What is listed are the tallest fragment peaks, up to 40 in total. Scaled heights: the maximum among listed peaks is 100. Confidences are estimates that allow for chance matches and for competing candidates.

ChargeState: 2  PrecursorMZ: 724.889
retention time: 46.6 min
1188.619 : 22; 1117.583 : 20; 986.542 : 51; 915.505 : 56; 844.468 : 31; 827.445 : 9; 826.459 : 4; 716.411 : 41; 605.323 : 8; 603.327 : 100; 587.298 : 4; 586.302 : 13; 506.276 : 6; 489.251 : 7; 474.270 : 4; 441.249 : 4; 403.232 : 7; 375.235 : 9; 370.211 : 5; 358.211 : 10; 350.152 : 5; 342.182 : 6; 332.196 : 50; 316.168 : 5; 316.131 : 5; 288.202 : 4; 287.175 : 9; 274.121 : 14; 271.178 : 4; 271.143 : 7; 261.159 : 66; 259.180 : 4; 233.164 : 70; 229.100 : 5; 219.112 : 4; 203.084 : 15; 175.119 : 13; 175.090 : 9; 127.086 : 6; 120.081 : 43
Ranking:
1) FLAMAAQLPMSIR 0.99
Molecular formula: C65H109N17O16S2 | Calculated mass: 1447.7680 Da | Share of listed intensity explained: 91% | Protein: AT-rich interactive domain-containing protein 3A (ARID3A, Q99856) | Protein positions: 482-494 | Protein's organism: Homo sapiens | Neutral mass: 1447.763 Da
Ions assigned:
ion	m/z
imm(F)	120.081
internal AM-CO	175.090
y1	175.119
internal AM	203.084
internal PM	229.100
a2	233.164
b2	261.159
y2-NH3	271.178
internal AMA	274.121
y2	288.202
internal PMS	316.131
internal LAM	316.168
b3	332.196
internal LPM	342.182
y3-NH3	358.211
y3	375.235
y4-NH3	489.251
y4	506.276
y5-NH3	586.302
b6-H2O	587.298
y5	603.327
y6	716.411
y7-H2O	826.459
y7-NH3	827.445
y7	844.468
y8	915.505
y9	986.542
y10	1117.583
y11	1188.619

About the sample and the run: Organism of origin: Homo sapiens. Fragmentation was carried out by HCD.